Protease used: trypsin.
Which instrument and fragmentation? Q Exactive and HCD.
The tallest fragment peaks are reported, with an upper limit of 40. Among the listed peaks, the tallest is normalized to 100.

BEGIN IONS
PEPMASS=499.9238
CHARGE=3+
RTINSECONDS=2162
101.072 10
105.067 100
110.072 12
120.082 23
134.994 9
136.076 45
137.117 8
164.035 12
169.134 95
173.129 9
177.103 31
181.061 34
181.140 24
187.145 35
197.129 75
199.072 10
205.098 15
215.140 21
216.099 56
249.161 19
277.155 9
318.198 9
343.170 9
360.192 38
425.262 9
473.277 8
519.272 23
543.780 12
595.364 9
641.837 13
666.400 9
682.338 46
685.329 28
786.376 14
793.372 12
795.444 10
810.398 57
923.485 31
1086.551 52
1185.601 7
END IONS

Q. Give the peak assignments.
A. 810.40 = y6; 216.10 = b2; 1086.55 = y8; 682.34 = y5; 136.08 = imm Y; 360.19 = PVY internal; 923.49 = y7; 181.14 = y1; 519.27 = y4; 641.84 = y10++; 793.37 = y6-NH3; 110.07 = imm H; 543.78 = y8++; 101.07 = imm Q; 199.07 = b2-NH3; 318.20 = y2; 473.28 = PVYI internal; 1185.60 = y9

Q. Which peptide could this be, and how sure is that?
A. SQPVYIQYSNHR(+6.02)
ID confidence: near certain

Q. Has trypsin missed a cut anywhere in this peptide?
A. There are none.

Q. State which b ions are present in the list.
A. b2.

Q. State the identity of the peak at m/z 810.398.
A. You are looking at y6 at m/z 810.398, which corresponds to the last 6 residues (QYSNHR), charge 1+.